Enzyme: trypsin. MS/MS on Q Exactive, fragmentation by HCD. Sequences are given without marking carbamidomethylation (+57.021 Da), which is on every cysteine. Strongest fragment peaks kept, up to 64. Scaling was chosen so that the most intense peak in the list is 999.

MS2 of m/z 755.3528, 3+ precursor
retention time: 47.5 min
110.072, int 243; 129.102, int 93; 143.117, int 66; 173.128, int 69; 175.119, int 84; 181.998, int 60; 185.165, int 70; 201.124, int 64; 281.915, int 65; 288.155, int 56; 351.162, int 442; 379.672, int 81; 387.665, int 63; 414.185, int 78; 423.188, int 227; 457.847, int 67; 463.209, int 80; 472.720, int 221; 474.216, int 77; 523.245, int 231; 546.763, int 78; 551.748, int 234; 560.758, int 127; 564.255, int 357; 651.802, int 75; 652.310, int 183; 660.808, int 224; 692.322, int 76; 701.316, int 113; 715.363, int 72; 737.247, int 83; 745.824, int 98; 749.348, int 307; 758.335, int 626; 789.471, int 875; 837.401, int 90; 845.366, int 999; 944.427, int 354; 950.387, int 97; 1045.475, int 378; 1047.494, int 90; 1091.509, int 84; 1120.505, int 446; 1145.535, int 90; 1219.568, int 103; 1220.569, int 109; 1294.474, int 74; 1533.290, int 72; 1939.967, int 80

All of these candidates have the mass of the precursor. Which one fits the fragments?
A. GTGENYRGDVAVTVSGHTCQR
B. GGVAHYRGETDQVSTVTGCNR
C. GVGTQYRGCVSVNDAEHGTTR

Answer: A

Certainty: 99%
Ions assigned:
- 110.07: imm(H)
- 173.13: internal VT-CO
- 175.12: y(1)
- 201.12: internal VT
- 288.16: internal TVS
- 351.16: y(5)²⁺
- 379.67: y(6)²⁺
- 414.19: y(7)-H2O²⁺
- 423.19: y(7)²⁺
- 463.21: y(3)
- 472.72: y(8)²⁺
- 523.25: y(9)²⁺
- 551.75: b(11)-H2O²⁺
- 560.76: b(11)²⁺
- 564.26: y(4)
- 651.80: b(13)-H2O²⁺
- 652.31: b(13)-NH3²⁺
- 660.81: b(13)²⁺
- 701.32: y(5)
- 749.35: precursor-H2O³⁺
- 758.34: y(6)
- 845.37: y(7)
- 944.43: y(8)
- 950.39: b(9)
- 1045.48: y(9)
- 1120.51: b(11)
- 1219.57: b(12)
- 1220.57: b(12) isotope